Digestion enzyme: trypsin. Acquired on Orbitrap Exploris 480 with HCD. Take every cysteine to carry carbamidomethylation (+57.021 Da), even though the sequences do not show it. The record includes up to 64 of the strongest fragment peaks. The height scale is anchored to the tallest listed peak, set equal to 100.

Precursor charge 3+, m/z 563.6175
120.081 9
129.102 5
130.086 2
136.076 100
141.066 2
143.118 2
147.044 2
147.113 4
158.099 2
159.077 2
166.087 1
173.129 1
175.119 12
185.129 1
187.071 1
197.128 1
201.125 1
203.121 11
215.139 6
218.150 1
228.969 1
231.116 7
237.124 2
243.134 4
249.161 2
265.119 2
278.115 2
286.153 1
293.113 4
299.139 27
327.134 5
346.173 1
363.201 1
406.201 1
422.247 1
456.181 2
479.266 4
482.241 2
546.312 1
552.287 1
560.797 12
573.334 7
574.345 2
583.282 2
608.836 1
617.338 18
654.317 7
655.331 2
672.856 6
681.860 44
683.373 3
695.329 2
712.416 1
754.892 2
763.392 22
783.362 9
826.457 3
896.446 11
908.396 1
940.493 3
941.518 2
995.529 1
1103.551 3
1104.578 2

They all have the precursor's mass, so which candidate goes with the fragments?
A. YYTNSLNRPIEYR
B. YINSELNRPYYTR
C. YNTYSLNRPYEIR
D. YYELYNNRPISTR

D: YYELYNNRPISTR. b and y ions that find a matching peak: 4 for A, 2 for B, 3 for C and 11 for D.

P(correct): 99%
Interpreted peaks:
175.119,y1
363.201,y3
573.334,y5
422.247,y7++
479.266,y8++
560.797,y9++
617.338,y10++
681.860,y11++
763.392,y12++
327.134,b2
456.181,b3
346.173,y3-NH3
712.416,y6-NH3
826.457,y7-NH3
940.493,y8-NH3
1103.551,y9-NH3
552.287,y9-NH3++
672.856,y11-H2O++
299.139,a2
173.129,IS-CO internal
201.125,IS internal
215.139,EL-CO internal
243.134,EL internal
265.119,YE-CO internal
278.115,YN internal
293.113,YE internal
406.201,YEL internal
136.076,immonium Y
Likely interfering peptide: MVIEATGYSR, charge 2, m/z 563.78; its peaks: b2 231.116, y5 583.282, y6 654.317, y7 783.362, y8 896.446